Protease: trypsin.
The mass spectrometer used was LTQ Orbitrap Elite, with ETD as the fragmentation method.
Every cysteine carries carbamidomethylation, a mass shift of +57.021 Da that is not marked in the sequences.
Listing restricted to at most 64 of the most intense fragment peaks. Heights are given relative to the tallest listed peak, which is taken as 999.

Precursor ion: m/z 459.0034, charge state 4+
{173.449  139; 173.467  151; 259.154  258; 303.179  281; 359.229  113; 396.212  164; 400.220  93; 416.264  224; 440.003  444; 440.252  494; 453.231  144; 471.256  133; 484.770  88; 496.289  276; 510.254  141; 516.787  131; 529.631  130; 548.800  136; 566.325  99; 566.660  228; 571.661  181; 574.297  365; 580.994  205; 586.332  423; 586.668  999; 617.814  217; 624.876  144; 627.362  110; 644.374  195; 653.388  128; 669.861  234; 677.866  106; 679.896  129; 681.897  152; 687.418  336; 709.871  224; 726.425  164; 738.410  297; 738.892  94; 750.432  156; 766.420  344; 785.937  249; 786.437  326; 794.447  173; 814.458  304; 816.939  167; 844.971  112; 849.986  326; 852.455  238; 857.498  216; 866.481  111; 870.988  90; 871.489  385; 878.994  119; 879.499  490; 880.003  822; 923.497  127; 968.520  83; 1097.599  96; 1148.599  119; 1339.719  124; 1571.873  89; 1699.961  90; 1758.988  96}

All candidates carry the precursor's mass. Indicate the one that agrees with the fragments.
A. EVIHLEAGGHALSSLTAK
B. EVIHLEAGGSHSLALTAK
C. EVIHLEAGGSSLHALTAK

Candidate B. Count of matched c and z ions: 15 for A, 18 for B and 15 for C.

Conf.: very strong
Peak identities: 303.179 (z3); 359.229 (c3); 416.264 (z4); 484.770 (z10^2); 496.289 (c4); 548.800 (z12^2); 574.297 (c11^2); 617.814 (c12^2); 669.861 (z14^2); 687.418 (z7); 709.871 (c14^2); 738.410 (c6); 766.420 (c15^2); 816.939 (c16^2); 852.455 (c17^2); 866.481 (c8); 923.497 (c9); 968.520 (z10); 1097.599 (z12+1); 1339.719 (z14+1)